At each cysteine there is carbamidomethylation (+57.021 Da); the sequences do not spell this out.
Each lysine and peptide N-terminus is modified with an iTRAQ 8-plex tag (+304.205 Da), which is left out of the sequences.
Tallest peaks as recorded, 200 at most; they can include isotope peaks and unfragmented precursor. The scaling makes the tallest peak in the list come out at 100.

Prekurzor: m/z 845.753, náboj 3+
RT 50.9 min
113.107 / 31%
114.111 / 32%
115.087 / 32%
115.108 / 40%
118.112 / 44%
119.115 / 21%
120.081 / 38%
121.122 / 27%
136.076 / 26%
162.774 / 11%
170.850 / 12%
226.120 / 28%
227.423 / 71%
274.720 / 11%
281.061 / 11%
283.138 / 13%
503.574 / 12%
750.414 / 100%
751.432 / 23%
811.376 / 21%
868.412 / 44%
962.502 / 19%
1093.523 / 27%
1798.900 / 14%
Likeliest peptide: TSCTGGPQLFGYPDPTYLTR
Est. probability: 90%
PTMs: only the fixed ones
Theoretical neutral mass: 2534.2418 Da
Explained intensity: 64%
Bond coverage: 4 of 19
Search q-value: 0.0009
Protein: E3 ubiquitin-protein ligase (DTX3, A0A8C2XXC0)
Location: 353-372
Taxon: Capra hircus
Order not shown by the fragments: T1-G6, P7-Q8, L9-Y12, P13-D14, P15-R20
Matched peaks: 113.11 reporter, 114.11 reporter, 115.11 reporter, 118.11 reporter, 119.12 reporter, 121.12 reporter, 136.08 imm(Y), 226.12 int(PQ), 283.14 int(GPQ), 750.41 y(6), 868.41 b(6), 962.50 y(8), 1093.52 b(8)

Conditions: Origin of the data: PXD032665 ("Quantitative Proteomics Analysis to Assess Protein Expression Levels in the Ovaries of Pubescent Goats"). organism=Capra hircus. Sample conditions: strain: Anhui white goat; material: ovary; itraq mix: prepubertal and pubertal ovaries. Digestion: trypsin. Spectra were acquired on Q Exactive HF.